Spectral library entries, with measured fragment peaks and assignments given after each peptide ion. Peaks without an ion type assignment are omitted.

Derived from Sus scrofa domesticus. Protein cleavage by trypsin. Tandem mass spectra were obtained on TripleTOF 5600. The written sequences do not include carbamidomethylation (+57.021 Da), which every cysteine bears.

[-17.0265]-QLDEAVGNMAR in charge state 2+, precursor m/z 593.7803
548.260 1000 (y5)
647.327 664 (y6)
540.229 337 (b5)
718.366 290 (y7)
469.193 241 (b4)
245.077 209 (int DE)
340.151 149 (b3)
316.114 138 (int DEA)
522.221 81 (b5-H2O)
491.242 71 (y4)
225.124 58 (b2)
639.296 55 (b6)
531.232 49 (y5-NH3)
451.186 48 (b4-H2O)
847.404 45 (y8)
197.129 43 (a2)
441.198 42 (a4)
377.197 34 (y3)
246.156 31 (y2)
941.393 30 (b9)
630.303 23 (y6-NH3)
829.404 22 (y8-H2O)
303.110 20 (int GNM)
102.056 20 (Imm-E)
175.119 20 (y1)
271.140 18 (int VGN)
217.081 16 (int DE-CO)
611.303 16 (a6)
298.105 15 (int DEA-H2O)
701.336 14 (y7-NH3)
360.176 12 (y3-NH3)
474.220 12 (y4-NH3)
201.086 11 (int EA)
Confidence in the match: 99%

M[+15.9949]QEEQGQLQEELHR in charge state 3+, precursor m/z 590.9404
683.344 1000 (y5)
924.491 829 (y7)
811.396 534 (y6)
312.176 304 (y2)
397.206 222 (y6-H2O++)
534.182 222 (b4)
739.359 222 (y12-H2O++)
748.363 222 (y12++)
847.323 222 (b7)
405.142 177 (b3)
554.304 177 (y4)
555.293 177 (y9++)
719.261 177 (b6)
794.374 177 (y6-NH3)
1109.566 153 (y9)
175.119 133 (y1)
259.073 133 (b2-NH3)
387.138 133 (b3-H2O)
943.385 89 (b8-NH3)
1092.547 89 (y9-NH3)
1346.539 47 (b11)
Confidence in the match: 99%

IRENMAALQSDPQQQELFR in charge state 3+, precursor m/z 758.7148
1045.541 1000 (y8)
786.398 530 (b7)
899.470 323 (b8)
1229.595 319 (b11)
820.421 195 (y6)
715.354 184 (b6)
644.329 161 (b5)
871.483 141 (a8)
1247.612 140 (y10)
1230.575 138 (y10-NH3)
1027.521 101 (b9)
322.186 92 (y2)
1010.504 92 (b9-NH3)
513.276 69 (b4)
580.789 69 (y9++)
769.366 69 (b7-NH3)
1160.579 69 (y9)
1375.652 46 (y11)
258.106 46 (int QE)
358.185 46 (b6++)
393.702 46 (b7++)
1437.673 46 (b13-NH3)
Confidence in the match: 99%

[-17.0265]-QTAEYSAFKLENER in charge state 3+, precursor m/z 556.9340
1256.631 1000 (y10)
547.287 709 (y9++)
660.330 691 (y5)
547.243 377 (y4)
413.165 347 (b4)
935.497 339 (y7)
788.429 313 (y6)
1385.675 292 (y11)
201.087 274 (int AE)
1367.660 225 (y11-H2O)
503.774 191 (y8++)
1456.712 165 (y12)
266.114 138 (b3-H2O)
284.123 133 (b3)
418.203 129 (y3)
394.714 102 (y6++)
1006.531 98 (y8)
1093.559 79 (y9)
385.175 75 (a4)
576.231 65 (b5)
304.131 61 (int YSA-H2O)
265.121 60 (y4-H2O++)
175.118 56 (y1)
120.080 51 (Imm-F)
136.076 51 (Imm-Y)
771.401 42 (y6-NH3)
251.101 42 (int YS)
716.282 42 (b7-H2O)
1438.686 42 (y12-H2O)
322.139 41 (int YSA)
530.217 38 (y4-NH3)
1075.552 36 (y9-H2O)
1238.631 36 (y10-H2O)
469.207 33 (int YSAF)
185.090 32 (a2)
663.267 31 (b6)
486.241 28 (y12+++)
529.230 28 (y4-H2O)
223.110 28 (int YS-CO)
645.242 28 (b6-H2O)
451.185 24 (int AEYS)
917.498 19 (y7-H2O)
Confidence in the match: 99%